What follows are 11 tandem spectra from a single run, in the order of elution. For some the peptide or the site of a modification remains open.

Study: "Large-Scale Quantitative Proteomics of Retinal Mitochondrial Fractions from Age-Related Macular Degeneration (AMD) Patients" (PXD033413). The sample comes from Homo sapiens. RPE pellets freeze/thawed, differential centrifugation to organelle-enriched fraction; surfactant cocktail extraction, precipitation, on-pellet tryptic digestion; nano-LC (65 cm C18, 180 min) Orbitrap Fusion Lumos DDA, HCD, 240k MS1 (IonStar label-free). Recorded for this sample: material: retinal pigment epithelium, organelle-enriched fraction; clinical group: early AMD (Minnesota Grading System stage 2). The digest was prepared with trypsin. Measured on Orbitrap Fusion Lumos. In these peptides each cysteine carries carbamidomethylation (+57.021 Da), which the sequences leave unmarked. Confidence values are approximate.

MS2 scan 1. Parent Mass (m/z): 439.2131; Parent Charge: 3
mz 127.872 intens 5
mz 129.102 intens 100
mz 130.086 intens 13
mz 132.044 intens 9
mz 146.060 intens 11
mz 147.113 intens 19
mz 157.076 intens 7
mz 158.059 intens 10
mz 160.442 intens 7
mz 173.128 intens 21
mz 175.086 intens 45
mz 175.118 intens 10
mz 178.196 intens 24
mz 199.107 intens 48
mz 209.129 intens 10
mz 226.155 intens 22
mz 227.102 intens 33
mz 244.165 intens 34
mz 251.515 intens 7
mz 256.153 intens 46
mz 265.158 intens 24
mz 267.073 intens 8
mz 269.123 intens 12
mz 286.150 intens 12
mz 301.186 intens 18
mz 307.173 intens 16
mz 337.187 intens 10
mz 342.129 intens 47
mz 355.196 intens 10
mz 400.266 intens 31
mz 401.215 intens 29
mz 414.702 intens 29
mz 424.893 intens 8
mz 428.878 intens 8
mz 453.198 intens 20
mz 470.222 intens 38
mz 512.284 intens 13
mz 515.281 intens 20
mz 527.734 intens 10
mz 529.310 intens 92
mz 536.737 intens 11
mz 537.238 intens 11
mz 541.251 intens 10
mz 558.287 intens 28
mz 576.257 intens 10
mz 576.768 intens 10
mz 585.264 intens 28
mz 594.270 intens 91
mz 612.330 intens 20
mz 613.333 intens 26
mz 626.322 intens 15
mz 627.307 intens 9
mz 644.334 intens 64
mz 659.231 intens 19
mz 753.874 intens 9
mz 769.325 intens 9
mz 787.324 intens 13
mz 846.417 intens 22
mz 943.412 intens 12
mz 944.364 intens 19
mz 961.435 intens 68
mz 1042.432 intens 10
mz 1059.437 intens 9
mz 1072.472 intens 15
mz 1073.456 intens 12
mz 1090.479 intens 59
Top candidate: KPEDW(ox)DERPK
How sure: high
Share of listed intensity explained: 69% | Protein match: Calnexin (CANX, P27824) | Stretches of unproven order: none
Peaks accounted for:
  129.102 y1-H2O
  130.086 y1-NH3
  147.113 y1
  209.129 b2-NH3
  226.155 b2
  227.102 b4-NH3++
  244.165 y2
  256.153 y4-H2O++
  265.158 y4++
  286.150 int(ER)
  337.187 b3-H2O
  342.129 int(PED)
  355.196 b3
  400.266 y3
  414.702 y6-H2O++
  453.198 b4-NH3
  470.222 b4
  512.284 y4-NH3
  527.734 b8-H2O++
  529.310 y4
  536.737 b8++
  537.238 b8++ isotope
  576.257 b9-H2O++
  585.264 b9++
  594.270 y9++
  626.322 y5-H2O
  627.307 y5-NH3
  644.334 y5
  659.231 int(PEDW(ox)D)
  787.324 b6
  846.417 y6
  961.435 y7
  1072.472 b8
  1073.456 y8-NH3
  1090.479 y8

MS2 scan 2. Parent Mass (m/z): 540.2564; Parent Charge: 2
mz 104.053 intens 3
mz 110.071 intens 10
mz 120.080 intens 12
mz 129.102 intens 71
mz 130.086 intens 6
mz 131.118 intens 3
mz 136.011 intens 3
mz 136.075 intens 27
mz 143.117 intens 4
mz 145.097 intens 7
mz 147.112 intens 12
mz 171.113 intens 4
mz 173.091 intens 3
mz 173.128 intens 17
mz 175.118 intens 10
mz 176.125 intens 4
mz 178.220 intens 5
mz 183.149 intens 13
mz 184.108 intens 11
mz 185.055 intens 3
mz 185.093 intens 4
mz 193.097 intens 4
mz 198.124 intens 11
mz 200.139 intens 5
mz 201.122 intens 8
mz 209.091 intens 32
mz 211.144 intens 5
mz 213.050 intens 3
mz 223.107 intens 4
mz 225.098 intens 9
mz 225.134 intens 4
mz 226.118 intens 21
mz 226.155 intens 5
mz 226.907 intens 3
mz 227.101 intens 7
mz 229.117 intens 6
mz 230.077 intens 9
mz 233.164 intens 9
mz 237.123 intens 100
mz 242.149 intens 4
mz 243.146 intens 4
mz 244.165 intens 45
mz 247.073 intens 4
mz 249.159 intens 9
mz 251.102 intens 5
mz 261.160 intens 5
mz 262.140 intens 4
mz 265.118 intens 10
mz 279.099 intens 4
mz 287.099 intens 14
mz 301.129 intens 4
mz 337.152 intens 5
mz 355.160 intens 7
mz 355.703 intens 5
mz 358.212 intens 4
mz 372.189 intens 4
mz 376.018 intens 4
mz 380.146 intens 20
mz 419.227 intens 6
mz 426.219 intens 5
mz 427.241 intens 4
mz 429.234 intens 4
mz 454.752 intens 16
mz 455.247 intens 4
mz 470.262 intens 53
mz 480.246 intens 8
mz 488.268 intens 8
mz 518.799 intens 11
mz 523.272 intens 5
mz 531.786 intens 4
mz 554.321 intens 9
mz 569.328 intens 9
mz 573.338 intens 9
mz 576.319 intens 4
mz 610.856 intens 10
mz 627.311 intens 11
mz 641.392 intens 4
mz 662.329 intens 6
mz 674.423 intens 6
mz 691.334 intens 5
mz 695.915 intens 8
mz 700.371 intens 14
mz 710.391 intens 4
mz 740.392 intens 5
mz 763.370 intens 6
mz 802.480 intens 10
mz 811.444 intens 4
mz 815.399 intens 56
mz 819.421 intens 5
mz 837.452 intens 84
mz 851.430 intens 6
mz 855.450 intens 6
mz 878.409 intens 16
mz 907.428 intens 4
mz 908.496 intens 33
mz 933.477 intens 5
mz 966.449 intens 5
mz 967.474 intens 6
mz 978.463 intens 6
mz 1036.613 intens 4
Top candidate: TYDMVPEPK
How sure: very high
Share of listed intensity explained: 39% | Protein match: Cytochrome c oxidase subunit 5A, mitochondrial (COX5A, P20674) | Stretches of unproven order: P6-E7
Peaks accounted for:
  104.053 immonium M
  129.102 y1-H2O
  130.086 y1-NH3
  136.075 immonium Y
  147.112 y1
  226.155 y2-H2O
  237.123 a2
  244.165 y2
  265.118 b2
  380.146 b3
  470.262 y4
  569.328 y5
  700.371 y6
  815.399 y7
  978.463 y8

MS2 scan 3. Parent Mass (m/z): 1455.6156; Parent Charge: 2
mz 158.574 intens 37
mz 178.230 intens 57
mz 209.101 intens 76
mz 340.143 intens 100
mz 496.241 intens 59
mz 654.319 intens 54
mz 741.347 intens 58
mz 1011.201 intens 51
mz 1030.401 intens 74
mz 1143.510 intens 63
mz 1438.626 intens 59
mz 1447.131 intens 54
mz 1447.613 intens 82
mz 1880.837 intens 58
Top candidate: AHMWFDNQIHEADTTEDQSGTSFDK
How sure: high
Share of listed intensity explained: 67% | Protein match: Sodium/potassium-transporting ATPase subunit alpha-3 (ATP1A3, P13637) | Stretches of unproven order: A1-H2, W4-Q8, H10-Q18, G20-T21, S22-K25
Peaks accounted for:
  209.101 b2
  340.143 b3
  496.241 y4
  654.319 y6
  741.347 y7
  1030.401 b8
  1143.510 b9
  1447.131 precursor-NH3++
  1880.837 y17

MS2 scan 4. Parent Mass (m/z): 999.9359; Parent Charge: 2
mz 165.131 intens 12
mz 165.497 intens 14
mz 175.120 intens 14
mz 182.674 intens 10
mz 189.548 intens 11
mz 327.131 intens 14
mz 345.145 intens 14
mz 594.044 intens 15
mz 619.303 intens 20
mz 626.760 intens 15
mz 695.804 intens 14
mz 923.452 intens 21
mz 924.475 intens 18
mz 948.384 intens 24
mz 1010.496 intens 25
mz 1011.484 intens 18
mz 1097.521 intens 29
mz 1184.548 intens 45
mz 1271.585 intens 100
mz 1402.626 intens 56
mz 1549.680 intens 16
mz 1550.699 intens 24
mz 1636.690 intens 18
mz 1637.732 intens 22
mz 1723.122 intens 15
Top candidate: SSSTSFMSSSSSSSSWLTR
How sure: high
Share of listed intensity explained: 55% | Protein match: Emerin (EMD, P50402) | Stretches of unproven order: S1-S5, S12-T18
Peaks accounted for:
  175.120 y1
  345.145 b4-H2O
  923.452 y8
  1010.496 y9
  1097.521 y10
  1184.548 y11
  1271.585 y12
  1402.626 y13
  1549.680 y14

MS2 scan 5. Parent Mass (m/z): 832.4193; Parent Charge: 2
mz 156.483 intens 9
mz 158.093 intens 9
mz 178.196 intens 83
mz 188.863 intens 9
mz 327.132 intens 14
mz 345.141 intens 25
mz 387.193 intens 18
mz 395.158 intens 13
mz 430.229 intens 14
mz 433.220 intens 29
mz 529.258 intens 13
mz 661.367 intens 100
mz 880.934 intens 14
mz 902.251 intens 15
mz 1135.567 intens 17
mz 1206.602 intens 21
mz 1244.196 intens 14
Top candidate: AASDIAMTELPPTHPI
How sure: high
Share of listed intensity explained: 45% | Protein match: 14-3-3 protein epsilon (YWHAE, P62258) | Stretches of unproven order: A1-D4, M7-L10, P11-I16
Peaks accounted for:
  327.132 b4-H2O
  345.141 b4
  529.258 b6
  661.367 y6
  1135.567 y10
  1206.602 y11

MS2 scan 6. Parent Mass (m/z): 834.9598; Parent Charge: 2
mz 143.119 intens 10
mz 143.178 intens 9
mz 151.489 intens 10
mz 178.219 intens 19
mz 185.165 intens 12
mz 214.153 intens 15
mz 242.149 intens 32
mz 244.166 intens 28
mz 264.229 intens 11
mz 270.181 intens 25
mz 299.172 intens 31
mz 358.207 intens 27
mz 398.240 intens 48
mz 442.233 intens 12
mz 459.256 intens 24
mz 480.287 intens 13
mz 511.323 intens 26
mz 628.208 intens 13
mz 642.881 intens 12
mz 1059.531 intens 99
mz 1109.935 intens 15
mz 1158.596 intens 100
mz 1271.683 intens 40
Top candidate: VGIQIVGDDLTVTNPK
How sure: high
Share of listed intensity explained: 81% | Protein match: Gamma-enolase (ENO2, P09104) | Stretches of unproven order: V1-I3, G7-V12, P15-K16
Peaks accounted for:
  214.153 int(IQ-CO)
  242.149 int(IQ)
  244.166 y2
  270.181 b3
  299.172 int(GIQ)
  358.207 y3
  398.240 b4
  442.233 y4-NH3
  459.256 y4
  511.323 b5
  1059.531 y10
  1158.596 y11
  1271.683 y12

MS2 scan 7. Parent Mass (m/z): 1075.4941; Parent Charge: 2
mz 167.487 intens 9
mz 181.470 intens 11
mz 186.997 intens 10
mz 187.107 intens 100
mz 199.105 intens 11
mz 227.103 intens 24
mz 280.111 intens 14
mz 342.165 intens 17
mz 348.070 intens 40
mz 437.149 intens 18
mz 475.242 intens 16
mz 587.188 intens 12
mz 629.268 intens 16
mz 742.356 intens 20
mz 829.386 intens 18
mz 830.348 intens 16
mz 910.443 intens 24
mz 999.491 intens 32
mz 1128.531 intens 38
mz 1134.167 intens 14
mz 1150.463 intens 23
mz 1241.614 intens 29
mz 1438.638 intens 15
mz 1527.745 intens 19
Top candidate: AYHEQLSVAEITNACFEPA
How sure: high
Share of listed intensity explained: 62% | Stretches of unproven order: A1-Q5, V8-A9, T12-A14, C15-E17, P18-A19
Peaks accounted for:
  187.107 y2
  227.103 int(EP)
  437.149 int(CFE)
  629.268 b5
  742.356 b6
  829.386 b7
  910.443 b8-H2O
  999.491 b9
  1128.531 b10
  1241.614 b11
  1527.745 b14

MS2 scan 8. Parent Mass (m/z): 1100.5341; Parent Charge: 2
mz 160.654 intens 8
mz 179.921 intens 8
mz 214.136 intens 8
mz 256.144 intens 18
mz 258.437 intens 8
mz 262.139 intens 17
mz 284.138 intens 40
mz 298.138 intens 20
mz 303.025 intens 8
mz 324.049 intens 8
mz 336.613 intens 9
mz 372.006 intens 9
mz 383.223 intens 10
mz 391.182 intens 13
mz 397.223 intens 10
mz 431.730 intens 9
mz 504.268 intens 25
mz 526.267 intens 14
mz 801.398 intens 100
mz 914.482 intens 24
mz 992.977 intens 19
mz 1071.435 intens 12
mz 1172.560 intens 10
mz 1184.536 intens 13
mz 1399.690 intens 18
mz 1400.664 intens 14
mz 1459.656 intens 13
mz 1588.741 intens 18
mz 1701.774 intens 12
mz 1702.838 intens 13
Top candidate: SKPWLEDDDSLLPAEIEDK
How sure: very high
Share of listed intensity explained: 71% | Protein match: Interphotoreceptor matrix proteoglycan 2 (IMPG2, Q9BZV3) | Stretches of unproven order: S1-K2, P3-W4, D7-L11, P13-E15, D18-K19
Peaks accounted for:
  256.144 int(PW-CO)
  262.139 y2
  284.138 int(PW)
  298.138 int(PAE)
  391.182 y3
  397.223 int(PWL)
  504.268 y4
  526.267 int(PWLE)
  801.398 y7
  914.482 y8
  992.977 y17++
  1399.690 b12
  1459.656 y13
  1588.741 y14
  1701.774 y15

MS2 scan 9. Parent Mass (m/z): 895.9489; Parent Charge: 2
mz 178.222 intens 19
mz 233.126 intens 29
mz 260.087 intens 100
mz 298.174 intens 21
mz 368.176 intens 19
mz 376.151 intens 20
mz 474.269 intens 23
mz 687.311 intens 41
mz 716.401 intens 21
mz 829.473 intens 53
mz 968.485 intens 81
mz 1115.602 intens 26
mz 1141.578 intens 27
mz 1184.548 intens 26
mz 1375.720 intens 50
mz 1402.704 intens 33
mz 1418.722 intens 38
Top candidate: SGDLPYDGRLLEEAVR via the M+1 peak
How sure: low
Peaks accounted for:
  260.087 b3
  376.151 int(PYD)
  474.269 y4
  716.401 y6
  829.473 y7

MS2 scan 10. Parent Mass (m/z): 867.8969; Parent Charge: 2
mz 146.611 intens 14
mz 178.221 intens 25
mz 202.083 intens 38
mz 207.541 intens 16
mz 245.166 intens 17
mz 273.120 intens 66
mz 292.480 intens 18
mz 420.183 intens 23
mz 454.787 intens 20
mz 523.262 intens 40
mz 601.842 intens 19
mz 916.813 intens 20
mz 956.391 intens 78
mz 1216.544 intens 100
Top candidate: SNAFVFITGCDSGFGR
How sure: high
Share of listed intensity explained: 65% | Protein match: Retinol dehydrogenase 5 (RDH5, Q92781) | Stretches of unproven order: S1-N2, F4-V5, F6-I7, T8-D11, S12-R16
Peaks accounted for:
  202.083 b2
  273.120 b3
  523.262 y5
  956.391 y9
  1216.544 y11

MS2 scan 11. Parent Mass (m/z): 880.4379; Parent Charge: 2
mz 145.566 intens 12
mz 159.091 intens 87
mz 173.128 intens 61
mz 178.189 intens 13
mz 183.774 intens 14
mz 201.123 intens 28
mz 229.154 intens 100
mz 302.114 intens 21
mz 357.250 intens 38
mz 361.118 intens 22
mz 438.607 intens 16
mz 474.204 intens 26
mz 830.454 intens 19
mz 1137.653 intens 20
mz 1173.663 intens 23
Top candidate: TVWDWELMNDIKPI
How sure: high
Share of listed intensity explained: 80% | Protein match: Endoplasmin (HSP90B1, P14625) | Stretches of unproven order: T1-V2, W3-L7, M8-I11, P13-I14
Peaks accounted for:
  159.091 immonium W
  173.128 a2
  201.123 b2
  229.154 y2
  302.114 int(WD)
  357.250 y3
  361.118 int(MND)
  474.204 int(LMND)
  830.454 y7